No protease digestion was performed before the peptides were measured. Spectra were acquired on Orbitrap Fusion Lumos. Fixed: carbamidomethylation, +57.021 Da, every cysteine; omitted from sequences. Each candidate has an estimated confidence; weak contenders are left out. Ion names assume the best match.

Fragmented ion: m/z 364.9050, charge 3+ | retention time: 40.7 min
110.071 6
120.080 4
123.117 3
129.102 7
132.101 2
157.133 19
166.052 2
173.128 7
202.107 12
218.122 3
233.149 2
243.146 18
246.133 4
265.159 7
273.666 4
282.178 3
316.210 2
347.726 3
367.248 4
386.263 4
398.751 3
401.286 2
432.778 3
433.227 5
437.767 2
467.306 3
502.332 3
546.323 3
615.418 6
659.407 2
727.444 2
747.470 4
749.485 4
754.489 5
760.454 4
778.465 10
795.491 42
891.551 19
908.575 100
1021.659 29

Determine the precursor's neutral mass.
1091.693 Da. Working: subtract the proton mass 1.00728 from the m/z, then multiply by 3.

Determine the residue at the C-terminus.
Leucine or isoleucine, symbol L/I.

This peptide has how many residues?
9 residues.

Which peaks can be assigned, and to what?
908.58 y7, 1021.66 y8, 891.55 y7-NH3, 157.13 a2, 110.07 imm H, 615.42 y5, 754.49 y6-NH3, 747.47 b6, 386.26 y6++, 502.33 y4, 233.15 y2, 132.10 y1

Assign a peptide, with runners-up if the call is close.
AIHRIRITL (high, 99%)

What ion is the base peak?
That's y7 at m/z 908.575, in other words the last 7 residues (HRIRITL), charge 1+.

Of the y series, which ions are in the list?
y1, y2, y4, y5, y6, y7 and y8.

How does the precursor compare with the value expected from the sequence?
A theoretical m/z of 364.9049 puts the error at +0.4 ppm.